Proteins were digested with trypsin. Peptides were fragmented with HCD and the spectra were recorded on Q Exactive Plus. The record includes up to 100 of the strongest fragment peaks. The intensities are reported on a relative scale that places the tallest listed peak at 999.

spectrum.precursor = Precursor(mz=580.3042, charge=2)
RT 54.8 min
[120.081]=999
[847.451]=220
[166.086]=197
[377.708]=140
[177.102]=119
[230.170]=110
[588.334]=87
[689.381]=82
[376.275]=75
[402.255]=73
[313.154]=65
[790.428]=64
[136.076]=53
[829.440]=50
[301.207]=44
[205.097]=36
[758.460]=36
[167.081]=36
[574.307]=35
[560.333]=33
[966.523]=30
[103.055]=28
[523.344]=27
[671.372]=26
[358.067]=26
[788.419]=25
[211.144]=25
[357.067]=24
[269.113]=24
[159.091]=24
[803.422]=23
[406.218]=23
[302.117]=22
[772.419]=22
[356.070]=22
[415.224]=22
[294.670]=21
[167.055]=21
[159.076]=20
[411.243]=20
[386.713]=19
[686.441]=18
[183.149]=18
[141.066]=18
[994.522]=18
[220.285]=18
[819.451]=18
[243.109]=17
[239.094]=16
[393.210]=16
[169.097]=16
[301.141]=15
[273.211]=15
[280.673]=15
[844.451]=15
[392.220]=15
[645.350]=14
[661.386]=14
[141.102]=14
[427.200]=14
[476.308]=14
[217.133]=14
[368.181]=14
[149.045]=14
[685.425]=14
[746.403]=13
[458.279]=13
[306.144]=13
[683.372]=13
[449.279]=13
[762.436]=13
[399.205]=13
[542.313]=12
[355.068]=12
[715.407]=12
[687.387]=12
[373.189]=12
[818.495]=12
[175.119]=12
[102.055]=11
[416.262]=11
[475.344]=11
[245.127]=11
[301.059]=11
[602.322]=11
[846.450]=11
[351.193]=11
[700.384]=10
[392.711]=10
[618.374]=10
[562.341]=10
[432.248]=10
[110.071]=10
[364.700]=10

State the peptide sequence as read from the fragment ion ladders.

The precursor m/z of 580.3042 at charge 2+ translates to a neutral mass of 1158.594 Da.

Reading the b ions from the N-terminus, with a proton (1.007) as the start:
b1 301.207: +300.200 = A with the terminal +229.16
b2 402.255: +101.048 = T
b3 588.334: +186.079 = W
b4 689.381: +101.047 = T
b5 790.428: +101.047 = T
b6 847.451: +57.023 = G
b7 994.522: +147.071 = F
Spacing between the final b ion and MH+ minus water: 147.07 = F

We match the spectrum to [+229.1629]-ATWTTGFF, calculated mass 1158.591 Da.

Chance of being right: 99%
Peak annotations: 166.09 y1 +F, 313.15 y2 +F, 301.21 b1 +[+229.1629]-A, 402.26 b2 +T, 588.33 b3 +W, 689.38 b4 +T, 790.43 b5 +T, 847.45 b6 +G, 994.52 b7 +F, 671.37 b4-H2O, 772.42 b5-H2O, 829.44 b6-H2O, 273.21 a1, 560.33 a3, 661.39 a4, 762.44 a5, 819.45 a6, 966.52 a7, 141.07 internal TG-H2O, 159.08 internal TG, 177.10 internal GF-CO, 205.10 internal GF, 306.14 internal TGF, 120.08 immonium F, 159.09 immonium W, 230.17 cleaved tag